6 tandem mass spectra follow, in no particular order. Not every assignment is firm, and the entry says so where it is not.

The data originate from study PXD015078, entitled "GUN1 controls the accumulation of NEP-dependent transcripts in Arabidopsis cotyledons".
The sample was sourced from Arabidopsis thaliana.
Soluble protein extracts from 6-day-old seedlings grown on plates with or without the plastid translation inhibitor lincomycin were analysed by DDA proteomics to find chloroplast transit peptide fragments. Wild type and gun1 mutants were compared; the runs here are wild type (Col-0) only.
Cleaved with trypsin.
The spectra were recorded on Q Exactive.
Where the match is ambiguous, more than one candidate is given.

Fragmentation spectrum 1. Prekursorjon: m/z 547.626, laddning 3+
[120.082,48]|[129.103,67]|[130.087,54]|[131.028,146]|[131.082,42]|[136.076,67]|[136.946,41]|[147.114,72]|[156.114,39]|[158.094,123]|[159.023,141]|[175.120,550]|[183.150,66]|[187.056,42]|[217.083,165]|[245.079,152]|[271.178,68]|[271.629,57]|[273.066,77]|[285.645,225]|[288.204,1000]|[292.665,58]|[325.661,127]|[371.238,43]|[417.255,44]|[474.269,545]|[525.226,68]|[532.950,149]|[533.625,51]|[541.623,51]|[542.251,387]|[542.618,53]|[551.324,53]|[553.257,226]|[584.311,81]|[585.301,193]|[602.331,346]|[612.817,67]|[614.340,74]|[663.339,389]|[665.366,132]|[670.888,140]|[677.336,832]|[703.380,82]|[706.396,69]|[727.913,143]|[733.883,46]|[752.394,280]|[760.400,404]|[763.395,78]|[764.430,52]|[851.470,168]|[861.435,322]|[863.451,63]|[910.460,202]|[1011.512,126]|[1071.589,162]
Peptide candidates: unassigned

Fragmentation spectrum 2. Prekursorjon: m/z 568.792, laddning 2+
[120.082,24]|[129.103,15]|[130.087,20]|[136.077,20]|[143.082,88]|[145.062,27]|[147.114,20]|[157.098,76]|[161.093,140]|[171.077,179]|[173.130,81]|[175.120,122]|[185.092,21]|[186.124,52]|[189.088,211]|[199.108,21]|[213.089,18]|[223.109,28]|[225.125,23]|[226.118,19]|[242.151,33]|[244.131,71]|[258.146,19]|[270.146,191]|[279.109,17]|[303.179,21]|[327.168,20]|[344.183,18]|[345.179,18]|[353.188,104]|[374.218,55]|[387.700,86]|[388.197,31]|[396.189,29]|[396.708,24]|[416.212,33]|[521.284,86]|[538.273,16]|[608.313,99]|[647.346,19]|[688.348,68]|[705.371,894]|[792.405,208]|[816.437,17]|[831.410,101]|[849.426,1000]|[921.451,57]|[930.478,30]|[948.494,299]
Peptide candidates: {"STVGSPSFAQR": "99%"}
Modifications: none
Calculated mass: 1135.5622 Da
Order not shown by the fragments: S1-T2
Matched peaks:
[120.082,24] <imm(F)>|[129.103,15] <internal VG-CO>|[130.087,20] <unassigned>|[136.077,20] <unassigned>|[143.082,88] <unassigned>|[145.062,27] <internal GS>|[147.114,20] <unassigned>|[157.098,76] <internal VG>|[161.093,140] <a2+>|[171.077,179] <b2-H2O+>|[173.130,81] <unassigned>|[175.120,122] <y1+>|[185.092,21] <internal SP>|[186.124,52] <unassigned>|[189.088,211] <b2+>|[199.108,21] <unassigned>|[213.089,18] <unassigned>|[223.109,28] <unassigned>|[225.125,23] <unassigned>|[226.118,19] <internal VGS-H2O>|[242.151,33] <unassigned>|[244.131,71] <internal VGS>|[258.146,19] <internal TVG>|[270.146,191] <b3-H2O+>|[279.109,17] <unassigned>|[303.179,21] <y2+>|[327.168,20] <b4-H2O+>|[344.183,18] <y6-H2O++>|[345.179,18] <b4+>|[353.188,104] <y6++>|[374.218,55] <y3+>|[387.700,86] <y7-H2O++>|[388.197,31] <unassigned>|[396.189,29] <unassigned>|[396.708,24] <y7++>|[416.212,33] <y8-H2O++>|[521.284,86] <y4+>|[538.273,16] <unassigned>|[608.313,99] <y5+>|[647.346,19] <unassigned>|[688.348,68] <y6-NH3+>|[705.371,894] <y6+>|[792.405,208] <y7+>|[816.437,17] <unassigned>|[831.410,101] <y8-H2O+>|[849.426,1000] <y8+>|[921.451,57] <unassigned>|[930.478,30] <y9-H2O+>|[948.494,299] <y9+>

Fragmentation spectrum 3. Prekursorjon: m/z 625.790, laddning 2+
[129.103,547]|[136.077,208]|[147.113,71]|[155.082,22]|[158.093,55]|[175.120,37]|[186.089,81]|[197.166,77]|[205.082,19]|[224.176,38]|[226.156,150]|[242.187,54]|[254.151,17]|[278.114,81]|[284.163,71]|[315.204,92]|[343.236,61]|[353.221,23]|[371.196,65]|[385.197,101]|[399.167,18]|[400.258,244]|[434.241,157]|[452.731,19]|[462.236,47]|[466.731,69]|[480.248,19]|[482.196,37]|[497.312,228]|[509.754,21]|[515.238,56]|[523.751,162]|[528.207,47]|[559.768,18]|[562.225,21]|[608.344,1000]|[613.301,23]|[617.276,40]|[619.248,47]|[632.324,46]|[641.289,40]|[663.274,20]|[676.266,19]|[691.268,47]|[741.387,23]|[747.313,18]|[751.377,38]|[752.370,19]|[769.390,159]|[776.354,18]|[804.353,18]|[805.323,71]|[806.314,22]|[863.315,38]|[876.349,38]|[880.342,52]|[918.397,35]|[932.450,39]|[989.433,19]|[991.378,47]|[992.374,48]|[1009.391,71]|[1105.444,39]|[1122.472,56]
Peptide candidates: {"KLESSSHYNAD": "99%"}
Modifications: none
Calculated mass: 1249.5575 Da
Order not shown by the fragments: A10-D11
Matched peaks:
[129.103,547] <unassigned>|[136.077,208] <imm(Y)>|[147.113,71] <unassigned>|[155.082,22] <unassigned>|[158.093,55] <unassigned>|[175.120,37] <unassigned>|[186.089,81] <unassigned>|[197.166,77] <unassigned>|[205.082,19] <y2+>|[224.176,38] <b2-H2O+>|[226.156,150] <unassigned>|[242.187,54] <b2+>|[254.151,17] <unassigned>|[278.114,81] <unassigned>|[284.163,71] <unassigned>|[315.204,92] <unassigned>|[343.236,61] <a3+>|[353.221,23] <b3-H2O+>|[371.196,65] <unassigned>|[385.197,101] <b7++>|[399.167,18] <unassigned>|[400.258,244] <unassigned>|[434.241,157] <unassigned>|[452.731,19] <unassigned>|[462.236,47] <unassigned>|[466.731,69] <b8++>|[480.248,19] <unassigned>|[482.196,37] <y4+>|[497.312,228] <unassigned>|[509.754,21] <unassigned>|[515.238,56] <b9-NH3++>|[523.751,162] <b9++>|[528.207,47] <unassigned>|[559.768,18] <unassigned>|[562.225,21] <unassigned>|[608.344,1000] <unassigned>|[613.301,23] <unassigned>|[617.276,40] <prec-NH3++>|[619.248,47] <y5+>|[632.324,46] <b6+>|[641.289,40] <unassigned>|[663.274,20] <unassigned>|[676.266,19] <unassigned>|[691.268,47] <unassigned>|[741.387,23] <a7+>|[747.313,18] <unassigned>|[751.377,38] <b7-H2O+>|[752.370,19] <b7-NH3+>|[769.390,159] <b7+>|[776.354,18] <unassigned>|[804.353,18] <unassigned>|[805.323,71] <unassigned>|[806.314,22] <unassigned>|[863.315,38] <y8-NH3+>|[876.349,38] <unassigned>|[880.342,52] <y8+>|[918.397,35] <unassigned>|[932.450,39] <b8+>|[989.433,19] <unassigned>|[991.378,47] <y9-H2O+>|[992.374,48] <y9-NH3+>|[1009.391,71] <y9+>|[1105.444,39] <y10-NH3+>|[1122.472,56] <y10+>

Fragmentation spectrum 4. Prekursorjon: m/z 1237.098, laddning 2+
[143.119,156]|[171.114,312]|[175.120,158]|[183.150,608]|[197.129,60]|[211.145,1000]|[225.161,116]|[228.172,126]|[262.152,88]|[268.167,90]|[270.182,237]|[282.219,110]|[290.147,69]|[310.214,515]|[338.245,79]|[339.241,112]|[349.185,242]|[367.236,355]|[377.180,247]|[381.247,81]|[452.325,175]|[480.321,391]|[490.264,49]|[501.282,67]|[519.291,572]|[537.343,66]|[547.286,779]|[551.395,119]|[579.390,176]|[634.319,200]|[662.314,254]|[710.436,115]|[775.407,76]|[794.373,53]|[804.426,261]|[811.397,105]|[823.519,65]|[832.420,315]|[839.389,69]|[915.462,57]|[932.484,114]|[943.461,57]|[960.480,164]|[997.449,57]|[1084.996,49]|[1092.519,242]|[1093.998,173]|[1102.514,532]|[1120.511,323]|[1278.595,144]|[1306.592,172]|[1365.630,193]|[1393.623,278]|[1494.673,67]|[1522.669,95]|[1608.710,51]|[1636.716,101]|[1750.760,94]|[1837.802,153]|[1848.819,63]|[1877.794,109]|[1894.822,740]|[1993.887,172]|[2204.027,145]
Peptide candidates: {"GLVPLVGSNNESWC(+57.02)QGLDGLSS(+27.99)R": "45%", "GLVPLVGSNNESWC(+57.02)QGLDGLS(+27.99)SR": "40%", "none of these": "15%"}
Same sequence; the site is what is uncertain.
Matched peaks for the first candidate:
[143.119,156] <a2+>|[171.114,312] <b2+>|[175.120,158] <y1+>|[183.150,608] <internal PL-CO>|[197.129,60] <internal VP>|[211.145,1000] <internal PL>|[225.161,116] <unassigned>|[228.172,126] <unassigned>|[262.152,88] <unassigned>|[268.167,90] <unassigned>|[270.182,237] <b3+>|[282.219,110] <unassigned>|[290.147,69] <y2+>|[310.214,515] <internal LVP>|[338.245,79] <unassigned>|[339.241,112] <a4+>|[349.185,242] <unassigned>|[367.236,355] <b4+>|[377.180,247] <y3+>|[381.247,81] <unassigned>|[452.325,175] <a5+>|[480.321,391] <b5+>|[490.264,49] <y4+>|[501.282,67] <unassigned>|[519.291,572] <unassigned>|[537.343,66] <unassigned>|[547.286,779] <y5+>|[551.395,119] <a6+>|[579.390,176] <b6+>|[634.319,200] <unassigned>|[662.314,254] <y6+>|[710.436,115] <unassigned>|[775.407,76] <unassigned>|[794.373,53] <unassigned>|[804.426,261] <unassigned>|[811.397,105] <unassigned>|[823.519,65] <unassigned>|[832.420,315] <y8+>|[839.389,69] <unassigned>|[915.462,57] <unassigned>|[932.484,114] <unassigned>|[943.461,57] <y9-NH3+>|[960.480,164] <y9+>|[997.449,57] <y18++>|[1084.996,49] <unassigned>|[1092.519,242] <unassigned>|[1093.998,173] <y20-NH3++>|[1102.514,532] <y20++>|[1120.511,323] <y10+>|[1278.595,144] <unassigned>|[1306.592,172] <y11+>|[1365.630,193] <unassigned>|[1393.623,278] <y12+>|[1494.673,67] <unassigned>|[1522.669,95] <y13+>|[1608.710,51] <unassigned>|[1636.716,101] <y14+>|[1750.760,94] <y15+>|[1837.802,153] <y16+>|[1848.819,63] <unassigned>|[1877.794,109] <y17-NH3+>|[1894.822,740] <y17+>|[1993.887,172] <y18+>|[2204.027,145] <y20+>

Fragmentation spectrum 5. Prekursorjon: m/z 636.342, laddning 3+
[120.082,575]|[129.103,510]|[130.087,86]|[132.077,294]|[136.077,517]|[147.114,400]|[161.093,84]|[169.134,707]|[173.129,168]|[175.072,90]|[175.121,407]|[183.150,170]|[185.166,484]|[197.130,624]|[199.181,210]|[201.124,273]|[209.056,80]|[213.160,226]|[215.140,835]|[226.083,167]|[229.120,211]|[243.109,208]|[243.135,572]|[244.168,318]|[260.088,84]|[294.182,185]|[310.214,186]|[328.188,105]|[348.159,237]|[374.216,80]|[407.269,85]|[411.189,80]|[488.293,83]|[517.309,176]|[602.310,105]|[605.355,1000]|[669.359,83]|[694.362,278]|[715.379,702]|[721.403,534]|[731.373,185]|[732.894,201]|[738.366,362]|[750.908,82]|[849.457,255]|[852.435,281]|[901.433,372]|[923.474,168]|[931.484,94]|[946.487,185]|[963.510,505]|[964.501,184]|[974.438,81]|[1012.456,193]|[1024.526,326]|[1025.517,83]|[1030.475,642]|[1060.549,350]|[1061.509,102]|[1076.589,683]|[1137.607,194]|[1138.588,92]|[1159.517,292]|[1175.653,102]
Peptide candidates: {"NQTVDLVLTAHPTQS(+27.99)VR": "30%", "NQTVDLVLTAHPT(+27.99)QSVR": "10%", "none of these": "60%"}
Same sequence; the site is what is uncertain.
Matched peaks for the first candidate:
[120.082,575] <unassigned>|[129.103,510] <unassigned>|[130.087,86] <unassigned>|[132.077,294] <unassigned>|[136.077,517] <unassigned>|[147.114,400] <unassigned>|[161.093,84] <unassigned>|[169.134,707] <unassigned>|[173.129,168] <unassigned>|[175.072,90] <unassigned>|[175.121,407] <y1+>|[183.150,170] <unassigned>|[185.166,484] <unassigned>|[197.130,624] <unassigned>|[199.181,210] <unassigned>|[201.124,273] <unassigned>|[209.056,80] <unassigned>|[213.160,226] <unassigned>|[215.140,835] <unassigned>|[226.083,167] <b2-NH3+>|[229.120,211] <unassigned>|[243.109,208] <b2+>|[243.135,572] <unassigned>|[244.168,318] <unassigned>|[260.088,84] <unassigned>|[294.182,185] <unassigned>|[310.214,186] <unassigned>|[328.188,105] <unassigned>|[348.159,237] <unassigned>|[374.216,80] <unassigned>|[407.269,85] <unassigned>|[411.189,80] <unassigned>|[488.293,83] <unassigned>|[517.309,176] <unassigned>|[602.310,105] <unassigned>|[605.355,1000] <unassigned>|[669.359,83] <unassigned>|[694.362,278] <unassigned>|[715.379,702] <y6+>|[721.403,534] <unassigned>|[731.373,185] <unassigned>|[732.894,201] <y13++>|[738.366,362] <unassigned>|[750.908,82] <b14-H2O++>|[849.457,255] <unassigned>|[852.435,281] <y7+>|[901.433,372] <unassigned>|[923.474,168] <y8+>|[931.484,94] <unassigned>|[946.487,185] <unassigned>|[963.510,505] <unassigned>|[964.501,184] <unassigned>|[974.438,81] <unassigned>|[1012.456,193] <unassigned>|[1024.526,326] <y9+>|[1025.517,83] <unassigned>|[1030.475,642] <unassigned>|[1060.549,350] <unassigned>|[1061.509,102] <unassigned>|[1076.589,683] <unassigned>|[1137.607,194] <y10+>|[1138.588,92] <unassigned>|[1159.517,292] <unassigned>|[1175.653,102] <unassigned>

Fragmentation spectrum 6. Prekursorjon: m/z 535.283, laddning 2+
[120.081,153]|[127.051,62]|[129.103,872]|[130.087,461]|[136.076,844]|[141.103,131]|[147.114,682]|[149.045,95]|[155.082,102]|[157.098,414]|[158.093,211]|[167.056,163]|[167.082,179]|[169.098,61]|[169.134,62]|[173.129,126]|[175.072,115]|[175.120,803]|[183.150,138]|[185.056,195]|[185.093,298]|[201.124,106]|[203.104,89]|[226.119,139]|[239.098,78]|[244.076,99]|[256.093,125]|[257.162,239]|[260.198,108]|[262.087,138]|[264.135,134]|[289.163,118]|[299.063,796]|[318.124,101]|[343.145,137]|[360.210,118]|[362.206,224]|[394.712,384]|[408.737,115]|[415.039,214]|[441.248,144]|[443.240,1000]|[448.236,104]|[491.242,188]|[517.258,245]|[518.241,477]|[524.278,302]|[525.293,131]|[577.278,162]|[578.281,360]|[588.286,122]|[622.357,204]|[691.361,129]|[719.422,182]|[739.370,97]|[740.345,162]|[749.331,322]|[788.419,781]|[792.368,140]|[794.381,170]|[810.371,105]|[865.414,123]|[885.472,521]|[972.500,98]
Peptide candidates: {"PSPPITDTNK": "99%"}
Modifications: none
Calculated mass: 1068.5451 Da
Order not shown by the fragments: T6-D7, T8-N9
Matched peaks:
[120.081,153] <unassigned>|[127.051,62] <unassigned>|[129.103,872] <y1-H2O+>|[130.087,461] <y1-NH3+>|[136.076,844] <unassigned>|[141.103,131] <unassigned>|[147.114,682] <y1+>|[149.045,95] <unassigned>|[155.082,102] <unassigned>|[157.098,414] <a2+>|[158.093,211] <unassigned>|[167.056,163] <unassigned>|[167.082,179] <b2-H2O+>|[169.098,61] <unassigned>|[169.134,62] <unassigned>|[173.129,126] <unassigned>|[175.072,115] <unassigned>|[175.120,803] <unassigned>|[183.150,138] <unassigned>|[185.056,195] <unassigned>|[185.093,298] <b2+>|[201.124,106] <unassigned>|[203.104,89] <unassigned>|[226.119,139] <unassigned>|[239.098,78] <unassigned>|[244.076,99] <unassigned>|[256.093,125] <unassigned>|[257.162,239] <unassigned>|[260.198,108] <unassigned>|[262.087,138] <unassigned>|[264.135,134] <b3-H2O+>|[289.163,118] <unassigned>|[299.063,796] <unassigned>|[318.124,101] <unassigned>|[343.145,137] <unassigned>|[360.210,118] <unassigned>|[362.206,224] <y3+>|[394.712,384] <y7++>|[408.737,115] <unassigned>|[415.039,214] <unassigned>|[441.248,144] <unassigned>|[443.240,1000] <y8++>|[448.236,104] <unassigned>|[491.242,188] <unassigned>|[517.258,245] <unassigned>|[518.241,477] <unassigned>|[524.278,302] <internal PPITD>|[525.293,131] <unassigned>|[577.278,162] <unassigned>|[578.281,360] <y5+>|[588.286,122] <unassigned>|[622.357,204] <unassigned>|[691.361,129] <y6+>|[719.422,182] <unassigned>|[739.370,97] <unassigned>|[740.345,162] <unassigned>|[749.331,322] <unassigned>|[788.419,781] <y7+>|[792.368,140] <unassigned>|[794.381,170] <unassigned>|[810.371,105] <unassigned>|[865.414,123] <unassigned>|[885.472,521] <y8+>|[972.500,98] <y9+>